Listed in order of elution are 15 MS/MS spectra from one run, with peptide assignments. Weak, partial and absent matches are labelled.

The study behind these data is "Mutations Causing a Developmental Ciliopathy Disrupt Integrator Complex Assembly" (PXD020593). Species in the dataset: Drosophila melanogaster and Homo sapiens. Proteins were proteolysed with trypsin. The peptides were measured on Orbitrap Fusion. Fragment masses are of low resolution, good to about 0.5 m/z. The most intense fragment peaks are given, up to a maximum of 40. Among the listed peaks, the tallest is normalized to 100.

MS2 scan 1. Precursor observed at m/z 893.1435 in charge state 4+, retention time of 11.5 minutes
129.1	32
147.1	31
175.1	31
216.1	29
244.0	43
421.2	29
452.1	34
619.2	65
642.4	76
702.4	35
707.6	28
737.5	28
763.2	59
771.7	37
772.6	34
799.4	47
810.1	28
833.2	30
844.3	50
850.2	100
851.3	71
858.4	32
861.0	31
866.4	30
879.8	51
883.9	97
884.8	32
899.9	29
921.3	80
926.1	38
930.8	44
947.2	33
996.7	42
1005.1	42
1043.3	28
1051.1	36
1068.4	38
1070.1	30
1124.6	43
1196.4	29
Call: RRNESVVNNGSSLEM[Oxidation]GGNESNSANEASGSGGGSGER
Estimated probability: 0.90
Annotated peaks: a1 (129.1), y1 (175.1), b7(2+) (421.2), y7 (619.2), b13(2+) (707.6), y9 (763.2), b14(2+) (771.7), y10-NH3 (833.2), y10 (850.2), y10+i (851.3), y19(2+) or b25(3+) (883.9), y11 (921.3), b21(2+) (1124.6), b11-NH3 (1196.4)

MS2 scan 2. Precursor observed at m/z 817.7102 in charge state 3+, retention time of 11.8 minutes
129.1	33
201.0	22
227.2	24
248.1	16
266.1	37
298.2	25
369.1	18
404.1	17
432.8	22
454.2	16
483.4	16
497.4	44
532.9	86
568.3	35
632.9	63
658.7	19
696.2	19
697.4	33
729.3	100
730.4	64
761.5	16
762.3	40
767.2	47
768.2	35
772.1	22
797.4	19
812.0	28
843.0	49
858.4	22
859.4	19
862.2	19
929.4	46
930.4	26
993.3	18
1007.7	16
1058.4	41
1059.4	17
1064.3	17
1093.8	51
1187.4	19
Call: HKGDEEAPEAAEEEAEPVEKEK
Estimated probability: 0.99
Annotated peaks: y1-H2O (129.1), b2-H2O (248.1), b2 (266.1), y3 (404.1), b8(2+) (432.8), b9(2+) (497.4), b10(2+) (532.9), b11(2+) (568.3), b12(2+) (632.9), y11(2+) (658.7), b6 (696.2), b13(2+) (697.4), y6 (729.3), b14(2+) (762.3), b7 (767.2), y21(3+) (772.1), b15(2+) (797.4), parent-H2O(3+) (812.0), y15(2+) (843.0), y7 (858.4), b16(2+) (862.2), y8 (929.4), y8+i (930.4), b9 (993.3), y18(2+) (1007.7), y9 (1058.4), y9+i (1059.4), b10 (1064.3), y20(2+) (1093.8), y10 (1187.4)

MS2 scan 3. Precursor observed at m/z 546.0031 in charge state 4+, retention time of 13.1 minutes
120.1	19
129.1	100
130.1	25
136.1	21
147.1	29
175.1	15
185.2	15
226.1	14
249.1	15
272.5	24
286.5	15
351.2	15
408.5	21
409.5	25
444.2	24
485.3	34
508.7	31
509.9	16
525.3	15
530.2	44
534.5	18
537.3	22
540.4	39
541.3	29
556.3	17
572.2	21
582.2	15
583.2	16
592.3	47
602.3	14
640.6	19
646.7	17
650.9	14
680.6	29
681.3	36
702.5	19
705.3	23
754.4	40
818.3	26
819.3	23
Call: YRDHEDAEM[Oxidation]EEFKPQIK
Estimated probability: 0.99
Annotated peaks: imm F (120.1), y1-H2O (129.1), imm Y (136.1), y1 (147.1), b5(2+) (351.2), b7(2+) (444.2), y4 (485.3), b8(2+) (508.7), y13(3+) (537.3), b4 (572.2), b9(2+) (582.2), y9(2+) or y14(3+) (583.2), b10(2+) (646.7), b11-H2O(2+) (702.5)

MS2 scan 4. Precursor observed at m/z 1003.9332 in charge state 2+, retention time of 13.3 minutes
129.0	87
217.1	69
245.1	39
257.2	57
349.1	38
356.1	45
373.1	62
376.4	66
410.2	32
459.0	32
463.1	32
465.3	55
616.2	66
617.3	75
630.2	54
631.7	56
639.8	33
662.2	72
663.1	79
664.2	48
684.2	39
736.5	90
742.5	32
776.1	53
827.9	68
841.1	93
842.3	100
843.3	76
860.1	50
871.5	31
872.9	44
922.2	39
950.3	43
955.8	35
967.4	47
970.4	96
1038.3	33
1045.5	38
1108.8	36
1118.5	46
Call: MLQQDEEQQTNPTDDSK
Estimated probability: 0.90
Annotated peaks: y1-H2O (129.0), a2 (217.1), b2 (245.1), y3 (349.1), b3-NH3 (356.1), b3 (373.1), b5 (616.2), y11(2+) (631.7), y6 (662.2), y7 (776.1)

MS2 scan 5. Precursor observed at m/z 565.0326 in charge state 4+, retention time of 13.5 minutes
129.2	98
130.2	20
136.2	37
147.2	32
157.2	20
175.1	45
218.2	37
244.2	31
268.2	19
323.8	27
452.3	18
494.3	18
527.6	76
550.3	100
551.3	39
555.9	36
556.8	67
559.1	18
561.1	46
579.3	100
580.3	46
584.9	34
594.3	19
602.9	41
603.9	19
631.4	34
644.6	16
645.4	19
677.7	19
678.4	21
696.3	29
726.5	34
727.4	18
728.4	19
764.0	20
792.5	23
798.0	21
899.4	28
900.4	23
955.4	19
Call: KRPEYGGDGEDGPPVKDLEAK
Estimated probability: 0.99
Annotated peaks: y1-H2O (129.2), imm Y (136.2), y1 (147.2), y2 (218.2), b2-NH3 (268.2), b8(2+) or y13(3+) (452.3), b4-NH3 (494.3), y10(2+) (527.6), y11(2+) (584.9), b11(2+) (602.9), b12(2+) (631.4), b14(2+) (728.4), y15(2+) (764.0), y16(2+) (792.5), y8 or b17(2+) (899.4)

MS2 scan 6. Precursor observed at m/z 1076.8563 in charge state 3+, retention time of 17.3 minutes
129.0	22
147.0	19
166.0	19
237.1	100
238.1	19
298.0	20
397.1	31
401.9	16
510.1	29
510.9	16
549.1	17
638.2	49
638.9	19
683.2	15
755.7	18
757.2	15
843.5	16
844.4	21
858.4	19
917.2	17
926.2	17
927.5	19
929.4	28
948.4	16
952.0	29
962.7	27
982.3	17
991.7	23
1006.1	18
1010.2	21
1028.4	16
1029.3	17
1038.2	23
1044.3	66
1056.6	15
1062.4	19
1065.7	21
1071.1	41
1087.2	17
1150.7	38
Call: VHC[Carbamidomethyl]IQPC[Carbamidomethyl]ADSVKDETISSNSAPTKEDVLK
Estimated probability: 0.90
Annotated peaks: y1-H2O (129.0), y1 (147.0), b2 (237.1), b3 (397.1), b4 (510.1), b5 (638.2), y17(2+) (917.2), b16(2+) (927.5), y8 (929.4), b28(3+) (1028.4), y28(3+) (1044.3), b19-H2O(2+) (1062.4), parent-H2O(3+) (1071.1), b21(2+) (1150.7)

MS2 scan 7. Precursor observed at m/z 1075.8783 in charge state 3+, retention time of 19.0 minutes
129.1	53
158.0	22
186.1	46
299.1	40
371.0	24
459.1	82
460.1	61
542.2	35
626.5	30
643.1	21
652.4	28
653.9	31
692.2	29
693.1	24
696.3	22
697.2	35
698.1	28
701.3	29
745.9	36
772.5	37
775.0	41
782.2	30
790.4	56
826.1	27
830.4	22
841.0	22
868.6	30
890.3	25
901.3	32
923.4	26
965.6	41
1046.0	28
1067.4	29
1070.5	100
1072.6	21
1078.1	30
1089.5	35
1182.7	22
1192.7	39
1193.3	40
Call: NALNETAKPIEDSPVVGSVSQSTEANKPSQK
Estimated probability: 0.99
Annotated peaks: y1-H2O (129.1), a2 (158.0), b2 (186.1), b3 (299.1), y4 (459.1), b5 (542.2), b13(2+) (692.2), b7-H2O (696.3), b7-NH3 (697.2), y6 (701.3), y14(2+) (745.9), y7 (772.5), b15(2+) (790.4), b17(2+) (868.6), y8 (901.3), b27(3+) (923.4), y19(2+) (965.6), y10-NH3 (1072.6), y10 (1089.5), y23(2+) (1192.7)

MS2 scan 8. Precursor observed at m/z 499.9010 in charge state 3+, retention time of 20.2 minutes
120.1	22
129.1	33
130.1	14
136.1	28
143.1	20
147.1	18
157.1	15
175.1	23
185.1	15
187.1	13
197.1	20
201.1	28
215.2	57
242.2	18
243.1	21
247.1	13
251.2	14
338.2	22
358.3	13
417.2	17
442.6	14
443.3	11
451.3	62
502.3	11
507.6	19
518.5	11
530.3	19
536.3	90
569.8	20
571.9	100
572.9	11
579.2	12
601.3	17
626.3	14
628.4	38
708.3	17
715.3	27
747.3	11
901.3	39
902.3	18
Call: MDLSDEVEFKER
Estimated probability: 0.90
Annotated peaks: imm F (120.1), y1-H2O (157.1), y1 (175.1), b2 (247.1), b8-H2O(2+) (451.3), y9(2+) (569.8), y4 (579.2), y10(2+) (626.3), y5 (708.3), b8-H2O (901.3), b8-H2O+i (902.3)

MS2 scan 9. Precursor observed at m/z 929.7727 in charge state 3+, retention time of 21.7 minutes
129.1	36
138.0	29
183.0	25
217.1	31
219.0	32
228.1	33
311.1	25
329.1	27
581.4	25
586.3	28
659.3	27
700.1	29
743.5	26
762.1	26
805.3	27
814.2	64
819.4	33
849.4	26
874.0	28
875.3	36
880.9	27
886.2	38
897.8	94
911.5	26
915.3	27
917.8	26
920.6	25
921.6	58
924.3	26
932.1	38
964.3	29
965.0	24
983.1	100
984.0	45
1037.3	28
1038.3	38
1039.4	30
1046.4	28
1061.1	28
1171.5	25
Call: GHTDYVHSVVGNANGQIFSGAEDGTVR
Estimated probability: 0.60
Annotated peaks: y6-NH3 (659.3), b24(3+) (805.3), b17(2+) (875.3), y10 (1038.3), y10+i (1039.4)

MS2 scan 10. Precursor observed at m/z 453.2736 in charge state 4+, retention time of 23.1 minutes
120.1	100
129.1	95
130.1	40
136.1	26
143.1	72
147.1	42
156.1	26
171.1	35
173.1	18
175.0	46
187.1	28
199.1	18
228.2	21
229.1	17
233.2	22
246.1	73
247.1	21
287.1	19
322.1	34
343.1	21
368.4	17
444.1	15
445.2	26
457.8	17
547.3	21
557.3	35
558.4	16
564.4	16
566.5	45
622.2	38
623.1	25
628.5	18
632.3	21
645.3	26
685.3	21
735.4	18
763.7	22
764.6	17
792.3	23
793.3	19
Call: LGLGDVKDVVEKPTIVK
Estimated probability: 0.99
Annotated peaks: y1-H2O (129.1), a2 (143.1), y1 (147.1), b2 (171.1), y2-H2O (228.2), y2 (246.1), y5 (557.3), y5+i (558.4), y10(2+) (564.4), y16(3+) (566.5), y11(2+) (628.5), y6 (685.3), y13(2+) (735.4)

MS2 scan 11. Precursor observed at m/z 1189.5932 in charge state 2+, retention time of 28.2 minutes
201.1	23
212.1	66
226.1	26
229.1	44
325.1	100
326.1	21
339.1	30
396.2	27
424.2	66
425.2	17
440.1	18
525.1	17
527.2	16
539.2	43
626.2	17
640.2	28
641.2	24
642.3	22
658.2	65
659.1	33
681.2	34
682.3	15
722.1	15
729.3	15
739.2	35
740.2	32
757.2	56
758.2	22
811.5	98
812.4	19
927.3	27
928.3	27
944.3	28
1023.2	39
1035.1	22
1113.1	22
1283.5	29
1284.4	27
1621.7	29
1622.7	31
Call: DSMPNLVPQLPIEGASSASATHR
Estimated probability: 0.90
Annotated peaks: y3-NH3 (396.2), b5-H2O (527.2), b6-H2O (640.2), y6 (642.3), b6 (658.2), b6+i (659.1), y7 (729.3), b7-H2O (739.2), b7 (757.2), b7+i (758.2), y16(2+) (811.5), y10-NH3 (927.3), y10 (944.3), y20(2+) (1023.2), y13 (1283.5), y13+i (1284.4), y16 (1621.7), y16+i (1622.7)

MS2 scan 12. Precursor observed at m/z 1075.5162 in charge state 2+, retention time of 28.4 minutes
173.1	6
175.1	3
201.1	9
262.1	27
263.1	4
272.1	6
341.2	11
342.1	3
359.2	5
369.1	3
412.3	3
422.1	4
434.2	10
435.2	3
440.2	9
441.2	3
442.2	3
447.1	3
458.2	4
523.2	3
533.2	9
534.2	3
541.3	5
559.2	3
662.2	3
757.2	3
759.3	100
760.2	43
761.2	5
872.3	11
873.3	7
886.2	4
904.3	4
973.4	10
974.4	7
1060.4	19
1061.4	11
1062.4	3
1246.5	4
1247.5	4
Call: SLASVTSEEWSTIPEVGDSR
Estimated probability: 0.99
Annotated peaks: a2 (173.1), y1 (175.1), b2 (201.1), y2 (262.1), b3 (272.1), b4-H2O (341.2), b4 (359.2), y4 (434.2), y4+i (435.2), b5-H2O (440.2), b5 (458.2), y5 (533.2), y5+i (534.2), b6-H2O (541.3), b6 (559.2), y6 (662.2), b8-H2O (757.2), y7 (759.3), y7+i (760.2), y8 (872.3), y8+i (873.3), b9-H2O (886.2), b9 (904.3), y9 (973.4), y9+i (974.4), y10 (1060.4), y10+i (1061.4), y11 (1246.5), y11+i (1247.5)

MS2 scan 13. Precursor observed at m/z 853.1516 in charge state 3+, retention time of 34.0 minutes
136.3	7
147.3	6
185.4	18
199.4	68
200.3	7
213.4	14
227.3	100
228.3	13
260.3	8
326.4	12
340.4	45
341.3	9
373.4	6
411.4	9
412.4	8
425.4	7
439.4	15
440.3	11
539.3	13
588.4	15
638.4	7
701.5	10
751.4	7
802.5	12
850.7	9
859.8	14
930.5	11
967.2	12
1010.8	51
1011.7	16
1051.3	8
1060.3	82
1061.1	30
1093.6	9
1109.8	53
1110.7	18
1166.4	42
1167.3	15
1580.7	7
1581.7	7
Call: LLLVVSSQHPNIYYQTISQLLK
Estimated probability: 0.99
Annotated peaks: y1 (147.3), a2 (199.4), b2 (227.3), y2 (260.3), b3 (340.4), y3 (373.4), a4 (411.4), b4 (439.4), y5 (588.4), y6 (701.5), y7 (802.5), y14-H2O(2+) (850.7), y14(2+) (859.8), y8 (930.5), y16(2+) (967.2), y17(2+) (1010.8), y18-H2O(2+) (1051.3), y18(2+) (1060.3), y9 (1093.6), y19(2+) (1109.8), y20(2+) (1166.4), y13 (1580.7), y13+i (1581.7)

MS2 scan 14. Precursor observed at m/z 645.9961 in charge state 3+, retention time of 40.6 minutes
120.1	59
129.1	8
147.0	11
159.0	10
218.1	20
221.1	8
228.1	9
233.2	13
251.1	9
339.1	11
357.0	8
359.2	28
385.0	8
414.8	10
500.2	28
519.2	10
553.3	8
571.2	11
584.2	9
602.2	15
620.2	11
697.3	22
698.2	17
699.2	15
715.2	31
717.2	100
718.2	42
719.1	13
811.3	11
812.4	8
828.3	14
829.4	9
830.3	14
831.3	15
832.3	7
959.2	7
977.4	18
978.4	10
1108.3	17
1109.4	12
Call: EQVMNLLMFLPTWDAK
Estimated probability: 0.99
Annotated peaks: imm F (120.1), y1-H2O (129.1), y1 (147.0), imm W (159.0), y2 (218.1), b3-H2O (339.1), b3 (357.0), y6(2+) (359.2), b7(2+) (414.8), y4 (519.2), b5-H2O (584.2), y5 (620.2), b6-H2O (697.3), b6 (715.2), y6 (717.2), y6+i (718.2), b7-NH3 (811.3), b7 (828.3), b7+i (829.4), y7 (830.3), y8 (977.4), y8+i (978.4)

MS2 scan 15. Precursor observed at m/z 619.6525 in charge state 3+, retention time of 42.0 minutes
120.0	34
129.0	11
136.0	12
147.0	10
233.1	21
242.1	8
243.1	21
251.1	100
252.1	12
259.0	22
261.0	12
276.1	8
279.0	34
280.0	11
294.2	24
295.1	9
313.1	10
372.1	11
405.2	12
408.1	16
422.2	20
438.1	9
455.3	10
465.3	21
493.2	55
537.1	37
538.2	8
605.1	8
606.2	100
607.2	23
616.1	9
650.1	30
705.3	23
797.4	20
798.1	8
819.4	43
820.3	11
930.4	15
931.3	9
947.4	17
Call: DYEEIFIQNVLAQFK
Estimated probability: 0.99
Annotated peaks: imm F (120.0), y1-H2O (129.0), imm Y (136.0), y1 (147.0), a2 (251.1), b2-H2O (261.0), y2-H2O (276.1), b2 (279.0), y2 (294.2), y3-NH3 (405.2), b3 (408.1), y3 (422.2), y4 (493.2), b4 (537.1), b4+i (538.2), y5 (606.2), y5+i (607.2), b5 (650.1), y6 (705.3), b6 (797.4), y7 (819.4), y7+i (820.3), y8-NH3 (930.4), y8-NH3+i (931.3), y8 (947.4)